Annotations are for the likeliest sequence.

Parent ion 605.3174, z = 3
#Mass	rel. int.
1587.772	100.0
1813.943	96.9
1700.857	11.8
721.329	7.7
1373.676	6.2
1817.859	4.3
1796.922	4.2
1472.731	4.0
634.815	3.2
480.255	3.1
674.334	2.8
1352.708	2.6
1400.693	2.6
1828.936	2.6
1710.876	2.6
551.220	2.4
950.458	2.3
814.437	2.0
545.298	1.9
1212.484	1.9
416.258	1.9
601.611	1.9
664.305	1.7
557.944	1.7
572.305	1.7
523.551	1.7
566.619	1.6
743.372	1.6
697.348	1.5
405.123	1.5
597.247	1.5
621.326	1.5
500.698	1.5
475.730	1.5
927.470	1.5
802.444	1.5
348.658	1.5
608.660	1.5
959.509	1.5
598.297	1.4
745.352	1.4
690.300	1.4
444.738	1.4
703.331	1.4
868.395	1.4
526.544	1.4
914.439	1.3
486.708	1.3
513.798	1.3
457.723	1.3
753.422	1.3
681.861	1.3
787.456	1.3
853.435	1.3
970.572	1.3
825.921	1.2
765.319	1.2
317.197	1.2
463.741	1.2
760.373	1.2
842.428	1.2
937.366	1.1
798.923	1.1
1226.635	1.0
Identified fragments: 317.197 is y3 +AAR; 416.258 is y4 +V; 545.298 is y5 +E; 674.334 is y6 +E; 444.738 is y7²⁺ +K[+86.0368]; 959.509 is y8 +A; 480.255 is y8²⁺; 1373.676 is y11 +NHY; 1472.731 is y12 +V; 1587.772 is y13 +D; 1700.857 is y14 +I; 463.741 is b8²⁺; 621.326 is y10-H2O²⁺; 842.428 is y14-NH3²⁺
First choice: LIDVNHYAK[+86.0368]EEVAAR, 85%
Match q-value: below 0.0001; Protein: Spectrin alpha chain, non-erythrocytic 1 (Sptan1, P16546); Residues: 638-652; Taxon: Mus musculus; Order not shown by the fragments: N5-Y7, A13-R15

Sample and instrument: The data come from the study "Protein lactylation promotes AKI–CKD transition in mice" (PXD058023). The sample analysed here came from Mus musculus. Conditions of this sample: material: kidney. Digestion protease: trypsin. Spectra from timsTOF Pro. Charge deconvolution was applied to those fragments whose charge was readable.